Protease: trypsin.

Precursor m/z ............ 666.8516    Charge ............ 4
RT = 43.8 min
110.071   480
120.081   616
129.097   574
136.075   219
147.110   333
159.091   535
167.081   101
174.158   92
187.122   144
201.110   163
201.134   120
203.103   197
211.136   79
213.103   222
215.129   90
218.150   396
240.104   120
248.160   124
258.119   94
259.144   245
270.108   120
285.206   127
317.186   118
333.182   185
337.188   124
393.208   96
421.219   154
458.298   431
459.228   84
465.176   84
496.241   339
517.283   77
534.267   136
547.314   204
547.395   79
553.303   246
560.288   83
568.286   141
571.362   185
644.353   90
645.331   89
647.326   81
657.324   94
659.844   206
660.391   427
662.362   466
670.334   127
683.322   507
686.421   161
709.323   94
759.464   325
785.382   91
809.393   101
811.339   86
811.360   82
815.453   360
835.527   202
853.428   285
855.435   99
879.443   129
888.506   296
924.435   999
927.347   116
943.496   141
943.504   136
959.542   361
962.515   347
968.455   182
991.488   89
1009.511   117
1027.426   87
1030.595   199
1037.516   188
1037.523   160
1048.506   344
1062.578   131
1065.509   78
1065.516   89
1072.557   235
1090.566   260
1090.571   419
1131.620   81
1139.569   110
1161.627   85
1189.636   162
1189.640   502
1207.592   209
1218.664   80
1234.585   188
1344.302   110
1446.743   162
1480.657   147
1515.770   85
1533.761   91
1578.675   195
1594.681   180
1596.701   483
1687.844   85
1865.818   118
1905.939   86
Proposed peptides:
  KPIHADPPSFVEQSTAAEVLETGIK: confident, 99%
Modifications: none; Chemical formula: C119H190N30O39; Calculated monoisotopic mass: 2663.3806 Da; Error: -1.3 ppm; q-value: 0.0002; Order taken from the database: K1-D6, P7-S9, E21-K25
Ion assignments: 120.08 immonium F | 110.07 immonium H | 662.36 b6 | 660.39 y6 | 959.54 y9 | 759.46 y7 | 888.51 y8 | 853.43 b16^2 | 1090.57 b10 | 1072.56 b10-18 | 659.84 b12^2 | 547.31 y5 | 1030.60 y10 | 1446.74 b13 | 1189.64 b11 | 943.50 b9 | 534.27 PIHAD internal | 1062.58 a10 | 809.39 b15-17^2 | 657.32 PPSFVE internal | 1533.76 b14 | 644.35 b6-18 | 645.33 b6-17 | 1905.94 b18 | 1515.77 b14-18 | 1687.84 b16-18 | 1131.62 y11 | 1218.66 y12